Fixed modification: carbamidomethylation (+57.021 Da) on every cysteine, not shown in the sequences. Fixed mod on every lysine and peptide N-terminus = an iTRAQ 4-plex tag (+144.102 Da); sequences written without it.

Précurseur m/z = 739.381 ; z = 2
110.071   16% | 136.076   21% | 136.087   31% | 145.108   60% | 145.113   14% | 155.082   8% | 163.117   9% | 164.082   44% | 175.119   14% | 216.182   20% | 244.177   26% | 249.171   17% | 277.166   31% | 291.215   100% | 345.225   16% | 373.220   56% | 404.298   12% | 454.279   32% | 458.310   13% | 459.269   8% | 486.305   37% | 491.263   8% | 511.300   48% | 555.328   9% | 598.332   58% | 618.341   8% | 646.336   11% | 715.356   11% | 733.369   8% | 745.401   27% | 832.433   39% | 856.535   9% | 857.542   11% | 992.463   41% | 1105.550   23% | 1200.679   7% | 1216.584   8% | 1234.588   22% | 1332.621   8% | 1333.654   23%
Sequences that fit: {"VELCSFSGYK": "99%"}
Formula: C61[13C]6H104N14[15N]2O19S
Theoretical neutral mass: 1476.7526 Da
Cleavages seen: 9 of 9
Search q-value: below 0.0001
Source protein: Large ribosomal subunit protein eL24 (Rpl24, Q8BP67)
Protein positions: 3-12
Organism: Mus musculus
Neutral mass: 1476.747 Da
Residues the ladder does not order: none
Fragment assignments:
110.071   16% <unknown> | 136.076   21% <immonium Y> | 136.087   31% <unknown> | 145.108   60% <intact tag> | 145.113   14% <unknown> | 155.082   8% <unknown> | 163.117   9% <unknown> | 164.082   44% <unknown> | 175.119   14% <unknown> | 216.182   20% <a1> | 244.177   26% <b1> | 249.171   17% <unknown> | 277.166   31% <unknown> | 291.215   100% <y1> | 345.225   16% <a2> | 373.220   56% <b2> | 404.298   12% <unknown> | 454.279   32% <y2> | 458.310   13% <a3> | 459.269   8% <unknown> | 486.305   37% <b3> | 491.263   8% <unknown> | 511.300   48% <y3> | 555.328   9% <unknown> | 598.332   58% <y4> | 618.341   8% <a4> | 646.336   11% <b4> | 715.356   11% <b5-H2O> | 733.369   8% <b5> | 745.401   27% <y5> | 832.433   39% <y6> | 856.535   9% <unknown> | 857.542   11% <unknown> | 992.463   41% <y7> | 1105.550   23% <y8> | 1200.679   7% <unknown> | 1216.584   8% <y9-H2O> | 1234.588   22% <y9> | 1332.621   8% <unknown> | 1333.654   23% <unknown>

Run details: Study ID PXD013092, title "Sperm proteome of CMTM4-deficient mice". The sample material stems from Mus musculus. Conditions of this sample: material: sperm; itraq mix: Cmtm4 knockout and wild type. The digest was prepared with trypsin. The measurements were made on Q Exactive.